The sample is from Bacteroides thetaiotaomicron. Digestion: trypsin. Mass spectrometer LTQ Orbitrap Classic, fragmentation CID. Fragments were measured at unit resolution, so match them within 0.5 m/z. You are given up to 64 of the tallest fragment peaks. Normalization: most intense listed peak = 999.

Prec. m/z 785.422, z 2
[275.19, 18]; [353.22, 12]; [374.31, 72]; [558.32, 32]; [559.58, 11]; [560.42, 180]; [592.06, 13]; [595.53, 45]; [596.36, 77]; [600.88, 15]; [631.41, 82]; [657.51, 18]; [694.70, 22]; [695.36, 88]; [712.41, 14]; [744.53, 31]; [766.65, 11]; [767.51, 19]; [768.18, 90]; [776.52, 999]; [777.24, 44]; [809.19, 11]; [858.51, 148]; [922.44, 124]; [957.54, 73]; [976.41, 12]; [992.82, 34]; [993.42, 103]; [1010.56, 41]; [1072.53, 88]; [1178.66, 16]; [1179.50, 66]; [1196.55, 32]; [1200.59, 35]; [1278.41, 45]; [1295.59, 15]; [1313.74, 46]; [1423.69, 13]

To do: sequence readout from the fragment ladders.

The precursor sits at m/z 785.422 with charge 2+, so the neutral mass is 1568.829 Da.

From the C-terminus, the y series, with water plus one proton (19.018) as its origin:
y2 275.19: +256.17 = maybe K/Q + K/Q
y3 374.31: +99.12 = V
y4 560.42: +186.11 = W
y5 631.41: +70.99 = A
y6 744.53: +113.12 = L/I
y7 858.51: +113.98 = N
y8 957.54: +99.03 = V
y9 1072.53: +114.99 = D
y10 1200.59: +128.06 = K/Q
y11 1313.74: +113.15 = L/I
Gap between the last y ion and the whole peptide (MH+): 256.10 = maybe K/Q + K/Q

b series | from N-terminus | start H+ (1.007):
b 712.41: +711.40 = a stretch of undetermined residues
b 1010.56: +298.15 = a stretch of undetermined residues
b 1196.55: +185.99 = W
Subtract the last b ion from the whole peptide (MH+, less water): 355.28 = a stretch of undetermined residues

These singly charged ions give only part of the sequence: [256.10 Da]L(K/Q)DVNLAWV[256.17 Da]. L stands for leucine or isoleucine, which have the same mass.

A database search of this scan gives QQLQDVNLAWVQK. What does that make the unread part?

- QQ: calculated 256.117, observed 256.10
- QK: calculated 256.154, observed 256.17
Peptide mass: 1568.831 Da (calculated).

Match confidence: 99%
Peak identities:
mz,ion
275.19,y2
374.31,y3
560.42,y4
631.41,y5
744.53,y6
858.51,y7
957.54,y8
1072.53,y9
1200.59,y10
1313.74,y11
712.41,b6
1010.56,b9
1196.55,b10
353.22,b3-NH3
596.36,b5-NH3
695.36,b6-NH3
922.44,b8-NH3
993.42,b9-NH3
1178.66,b10-H2O
1179.50,b10-NH3
776.52,precursor-H2O^2+